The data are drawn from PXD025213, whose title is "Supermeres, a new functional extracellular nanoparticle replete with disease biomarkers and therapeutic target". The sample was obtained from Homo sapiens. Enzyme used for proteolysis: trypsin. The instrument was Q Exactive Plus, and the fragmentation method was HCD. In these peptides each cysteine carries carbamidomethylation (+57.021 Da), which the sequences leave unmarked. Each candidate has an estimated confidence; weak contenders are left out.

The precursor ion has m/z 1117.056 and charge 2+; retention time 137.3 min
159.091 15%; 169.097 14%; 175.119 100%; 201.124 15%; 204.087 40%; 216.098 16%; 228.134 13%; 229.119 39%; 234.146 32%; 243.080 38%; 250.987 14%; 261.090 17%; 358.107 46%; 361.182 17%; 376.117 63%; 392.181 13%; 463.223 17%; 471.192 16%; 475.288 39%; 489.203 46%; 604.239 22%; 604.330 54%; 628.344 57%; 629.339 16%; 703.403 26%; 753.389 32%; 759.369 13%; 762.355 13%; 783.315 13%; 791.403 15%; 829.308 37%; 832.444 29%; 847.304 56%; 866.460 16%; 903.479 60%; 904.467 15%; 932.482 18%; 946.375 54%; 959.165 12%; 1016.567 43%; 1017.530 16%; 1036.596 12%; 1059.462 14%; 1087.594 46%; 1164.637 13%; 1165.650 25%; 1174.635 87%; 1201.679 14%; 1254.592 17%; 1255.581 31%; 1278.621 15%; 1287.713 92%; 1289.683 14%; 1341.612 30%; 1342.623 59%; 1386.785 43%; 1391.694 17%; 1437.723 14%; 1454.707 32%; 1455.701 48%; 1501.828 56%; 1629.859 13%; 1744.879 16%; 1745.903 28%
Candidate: [+42.0106]-AM[+15.9949]DLDQDVLSALAEVEQLSK
Confidence: more likely than not, 80%
Fragment matches: 234.146 (y(2)), 475.288 (y(4)), 604.330 (y(5)), 703.403 (y(6)), 832.444 (y(7)), 903.479 (y(8)), 1016.567 (y(9)), 1087.594 (y(10)), 1174.635 (y(11)), 1287.713 (y(12)), 1386.785 (y(13)), 1501.828 (y(14)), 1629.859 (y(15)), 1744.879 (y(16)), 261.090 (b(2)), 376.117 (b(3)), 489.203 (b(4)), 604.239 (b(5)), 847.304 (b(7)), 946.375 (b(8)), 1059.462 (b(9)), 243.080 (b(2)-H2O), 358.107 (b(3)-H2O), 471.192 (b(4)-H2O), 783.315 (b(7)-CH4SO), 829.308 (b(7)-H2O), 201.124 (int(LS)), 229.119 (int(DL))